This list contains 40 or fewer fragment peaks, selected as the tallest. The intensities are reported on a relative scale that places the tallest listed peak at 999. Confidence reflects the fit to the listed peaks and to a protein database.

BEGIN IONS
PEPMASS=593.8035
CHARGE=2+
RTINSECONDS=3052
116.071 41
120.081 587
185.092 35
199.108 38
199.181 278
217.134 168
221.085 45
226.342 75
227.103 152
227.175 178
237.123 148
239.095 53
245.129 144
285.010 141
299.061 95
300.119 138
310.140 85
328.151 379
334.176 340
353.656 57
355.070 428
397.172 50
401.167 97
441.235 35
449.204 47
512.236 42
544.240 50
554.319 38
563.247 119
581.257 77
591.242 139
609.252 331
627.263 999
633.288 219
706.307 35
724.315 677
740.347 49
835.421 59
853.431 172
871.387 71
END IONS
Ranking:
1. LLPETPSDPFA - confident, 99%
Elemental formula: C55H83N11O18
Monoisotopic mass: 1185.5918 Da
Explained intensity: 57%
Bond coverage: 5 of 10
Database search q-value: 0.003
Protein: Collagen alpha-1(XII) chain (COL12A1, A0A8C6CW89)
Residues: 2587-2597
Precursor neutral mass: 1185.592 Da
Termini: one end was not made by the enzyme
Fragment annotation: y2 = 237.12, y3 = 334.18, y4 = 449.20, y6 = 633.29, b2 = 227.18, b5 = 554.32, b8 = 853.43, b8-H2O = 835.42, a2 = 199.18, int. PSD = 300.12, int. PET-H2O = 310.14, int. PET = 328.15, int. PSDP = 397.17, int. TPSD = 401.17, int. LPET = 441.24, int. PETPS = 512.24, int. PSDPF = 544.24, int. PETPSD = 627.26, imm(F) = 120.08

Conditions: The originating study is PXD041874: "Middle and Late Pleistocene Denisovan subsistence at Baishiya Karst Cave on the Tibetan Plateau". Conditions of this sample: material: bone; setting: modern reference specimen. The digest was prepared with trypsin. Instrument for these spectra: Orbitrap Exploris 480.